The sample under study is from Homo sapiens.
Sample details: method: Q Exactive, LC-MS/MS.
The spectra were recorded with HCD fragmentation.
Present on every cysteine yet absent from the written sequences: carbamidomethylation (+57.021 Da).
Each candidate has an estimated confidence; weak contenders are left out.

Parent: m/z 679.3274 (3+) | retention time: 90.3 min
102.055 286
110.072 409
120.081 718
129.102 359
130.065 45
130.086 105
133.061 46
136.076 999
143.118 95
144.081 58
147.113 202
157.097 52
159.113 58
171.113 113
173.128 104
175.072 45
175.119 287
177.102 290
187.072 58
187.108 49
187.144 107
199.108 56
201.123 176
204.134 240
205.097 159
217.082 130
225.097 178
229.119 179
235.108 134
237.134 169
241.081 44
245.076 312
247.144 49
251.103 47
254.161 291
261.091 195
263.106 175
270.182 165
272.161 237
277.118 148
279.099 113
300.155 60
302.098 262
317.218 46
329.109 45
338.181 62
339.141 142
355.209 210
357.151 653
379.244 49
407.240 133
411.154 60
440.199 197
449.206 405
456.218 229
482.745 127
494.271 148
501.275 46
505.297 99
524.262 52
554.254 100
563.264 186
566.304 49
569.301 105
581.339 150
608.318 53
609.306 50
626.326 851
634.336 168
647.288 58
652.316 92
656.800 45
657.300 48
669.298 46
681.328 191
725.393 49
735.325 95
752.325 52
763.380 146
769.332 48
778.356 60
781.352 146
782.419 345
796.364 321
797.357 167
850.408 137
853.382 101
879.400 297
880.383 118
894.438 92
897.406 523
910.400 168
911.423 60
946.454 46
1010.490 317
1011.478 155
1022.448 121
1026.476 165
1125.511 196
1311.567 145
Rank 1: RPTPNDDTLDEGVGLVHSN, secure, 99%
Elemental formula: C84H134N26O33
Calculated monoisotopic mass: 2034.9607 Da
Precursor error: -0.1 ppm
Bonds covered: 15 of 18
Source protein: Hydroxymethylglutaryl-CoA synthase, cytoplasmic (HMGCS1, Q01581)
Position in protein: 469-487
Protein's organism: Homo sapiens
Fragment matches: 102.055 is E immonium, 110.072 is H immonium, 129.102 is internal GV-28, 133.061 is y1, 143.118 is internal GL-28, 157.097 is internal GV, 171.113 is internal GL, 187.072 is internal EG, 199.108 is internal PT, 201.123 is internal LD-28, 217.082 is internal DT, 225.097 is internal HS, 229.119 is internal LD, 237.134 is b2-17, 245.076 is internal DE, 254.161 is b2, 270.182 is internal VGL, 302.098 is internal DEG, 338.181 is b3-17, 339.141 is y3-18, 355.209 is b3, 357.151 is y3, 407.240 is internal GLVH, 440.199 is b8-18^2, 449.206 is b8^2, 456.218 is y4, 554.254 is b10-18^2, 563.264 is b10^2, 566.304 is b5, 569.301 is y5, 608.318 is y6-18, 609.306 is y6-17, 626.326 is y6, 647.288 is b12-18^2, 681.328 is b6, 725.393 is y7, 778.356 is b7-18, 782.419 is y8, 796.364 is b7, 879.400 is b8-18, 880.383 is b8-17, 894.438 is y9-17, 897.406 is b8, 1010.490 is b9, 1026.476 is y10, 1125.511 is b10, 1311.567 is b12